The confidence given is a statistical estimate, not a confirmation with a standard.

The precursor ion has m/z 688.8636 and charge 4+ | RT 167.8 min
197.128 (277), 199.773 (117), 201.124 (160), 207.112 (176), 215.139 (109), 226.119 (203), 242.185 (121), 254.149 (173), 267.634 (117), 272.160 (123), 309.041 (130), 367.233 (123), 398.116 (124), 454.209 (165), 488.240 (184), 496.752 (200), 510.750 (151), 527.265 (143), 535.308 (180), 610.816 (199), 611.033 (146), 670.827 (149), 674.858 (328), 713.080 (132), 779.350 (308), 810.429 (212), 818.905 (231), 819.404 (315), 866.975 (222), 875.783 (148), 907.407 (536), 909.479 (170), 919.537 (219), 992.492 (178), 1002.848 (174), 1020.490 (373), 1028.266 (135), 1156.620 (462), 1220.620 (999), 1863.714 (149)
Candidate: MTDRFQQLLASIKPVDM(ox)NLTSTVK (prob. 0.90)
Formula: C119H202N32O38S2 | Cleavages seen: 8 of 23 | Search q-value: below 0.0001 | Protein: Nicotinate-nucleotide--dimethylbenzimidazole phosphoribosyltransferase (cobT, Q8KDU8) | Protein positions: 1-24 | Species: Chlorobaculum tepidum | Stretches of unproven order: M1-Q6, A10-I12, P14-D16, M17-L19, T20-K24
Interpreted peaks: int. PV = 197.128 | int. SI = 201.124 | int. LT = 215.139 | int. IK = 242.185 | int. LAS-H2O = 254.149 | int. LAS = 272.160 | b7 2+ = 454.209 | b8 2+ = 510.750 | y5 = 535.308 | y11 2+ = 610.816 | y12 2+ = 674.858 | b6 = 779.350 | y15 2+ = 810.429 | y16 2+ = 866.975 | b7 = 907.407 | y8 = 909.479 | a8 = 992.492 | b8 = 1020.490 | y11-CH4SO = 1156.620 | y11 = 1220.620

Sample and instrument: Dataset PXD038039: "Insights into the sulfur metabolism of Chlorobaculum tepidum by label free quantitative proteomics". The sample is from Chlorobaculum tepidum TLS. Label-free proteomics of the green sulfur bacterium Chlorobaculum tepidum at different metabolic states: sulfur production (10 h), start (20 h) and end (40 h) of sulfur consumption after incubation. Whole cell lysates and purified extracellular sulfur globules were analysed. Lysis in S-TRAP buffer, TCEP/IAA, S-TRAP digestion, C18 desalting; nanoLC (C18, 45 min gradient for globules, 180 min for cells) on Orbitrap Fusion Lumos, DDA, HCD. Sample conditions: material: whole cell lysate; time: 40 hours post incubation. enzyme=trypsin. Fragmentation = HCD.